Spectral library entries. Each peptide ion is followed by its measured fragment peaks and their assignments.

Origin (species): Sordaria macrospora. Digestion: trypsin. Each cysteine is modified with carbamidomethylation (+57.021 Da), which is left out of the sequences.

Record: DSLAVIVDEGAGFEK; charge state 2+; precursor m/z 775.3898
129.102 1 y1-H2O
143.118 2 internal-AV-CO
147.112 4 y1
171.113 3 internal-AV
173.127 2 internal-SL-CO
175.071 2 a2
185.055 2 b2-H2O
185.128 4 internal-LA
185.165 3 internal-VI-CO
201.123 4 internal-SL
203.066 8 b2
213.159 3 internal-VI
239.175 2
254.149 1 internal-SLA-H2O
258.144 4 y2-H2O
270.145 7
272.160 5 internal-SLA
276.155 4 y2
284.197 5 internal-LAV
286.139 2
288.156 2 a3
298.139 45 b3-H2O
300.154 2
316.149 48 b3
328.187 1 internal-IVD
341.182 1
353.217 2
355.163 2
359.193 1 a4
369.175 6 y7^2
370.198 1
371.227 3 internal-SLAV
373.172 3
381.213 1
387.187 69 b4
423.224 7 y3
441.234 5
444.183 2
455.247 1
458.258 6 a5
462.195 1
468.244 11 b5-H2O
480.244 17 y4
486.255 27 b5
551.283 7 y5
581.330 3 b6-H2O
585.312 1
599.333 4 b6
608.303 23 y6
719.330 8 y7-H2O
737.345 24 y7
771.362 1
789.373 2
805.327 1
852.373 42 y8
918.406 2
933.424 2 y9-H2O
951.440 73 y9
1046.513 2 y10-H2O
1064.525 100 y10
1163.590 41 y11
1234.629 22 y12
1304.796 1
1462.755 1
How sure: confident

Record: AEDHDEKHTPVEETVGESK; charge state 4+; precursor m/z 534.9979
147.107 8
155.081 2
169.133 14 internal-PV-CO
173.092 11 a2
173.129 9 internal-TV-CO
187.071 6 internal-GE
197.128 7 internal-PV
197.195 3
199.107 3 internal-TP
201.087 7 b2
201.124 4 internal-TV
216.134 10 y2-H2O
231.098 2 internal-ET
234.144 54 y2
241.083 5 internal-EE-H2O
253.092 6 internal-DH
259.093 3 internal-EE
274.104 3 internal-GES
326.172 7 internal-PVE
345.178 7 y3-H2O
363.189 4 y3
402.199 5 y4-H2O
420.208 100 y4
425.177 4 a4
453.174 4 b4
455.212 3 internal-PVEE
510.225 2
519.278 46 y5
568.198 13 b5
620.326 27 y6
621.321 3
621.782 7 b11-NH3^2
630.785 3
632.347 3
686.304 3 b12-NH3^2
695.308 4
697.239 10 b6
731.354 6 y7-H2O
749.368 9 y7
750.350 7
750.827 8 b13-NH3^2
759.824 6
801.351 8 b14-NH3^2
809.851 2 b14^2
810.349 5
825.339 4 b7
842.382 4
860.399 5 y8-H2O
878.410 5 y8
944.379 5 b8-H2O
945.370 2 b8-NH3
1045.426 7 b9-H2O
1063.431 21 b9
1074.485 4
1231.567 8 a11
1259.559 10 b11
1360.609 3 a12
1370.596 15 b12-H2O
1388.604 16 b12
1471.626 4
1489.649 5 a13
1517.637 14 b13
1582.667 4
1600.691 19 b14-H2O
How sure: confident